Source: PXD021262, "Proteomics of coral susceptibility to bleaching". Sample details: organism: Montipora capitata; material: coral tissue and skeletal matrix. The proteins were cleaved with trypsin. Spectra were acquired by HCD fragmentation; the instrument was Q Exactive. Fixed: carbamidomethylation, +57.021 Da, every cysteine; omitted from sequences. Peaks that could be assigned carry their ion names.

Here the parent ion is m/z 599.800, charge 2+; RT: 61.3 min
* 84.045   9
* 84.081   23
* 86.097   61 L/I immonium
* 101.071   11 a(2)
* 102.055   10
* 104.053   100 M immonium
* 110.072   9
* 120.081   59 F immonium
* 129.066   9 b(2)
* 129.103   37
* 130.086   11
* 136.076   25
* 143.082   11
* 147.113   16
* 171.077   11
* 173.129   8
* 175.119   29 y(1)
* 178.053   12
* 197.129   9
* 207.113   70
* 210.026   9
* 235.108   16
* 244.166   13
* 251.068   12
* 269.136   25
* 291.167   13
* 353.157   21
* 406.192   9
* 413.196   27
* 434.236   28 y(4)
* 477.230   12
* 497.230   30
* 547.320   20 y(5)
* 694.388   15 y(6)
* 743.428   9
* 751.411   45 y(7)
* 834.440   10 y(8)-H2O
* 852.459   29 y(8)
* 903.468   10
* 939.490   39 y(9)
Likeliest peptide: AGMSTGFISTAR
Match probability: 99%
Competing matches: none found
Mods: none; Explained intensity: 49%; Backbone bonds with an ion: 8 of 11; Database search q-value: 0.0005; Measured neutral mass: 1197.585 Da; Order not shown by the fragments: A1-G2, S9-A11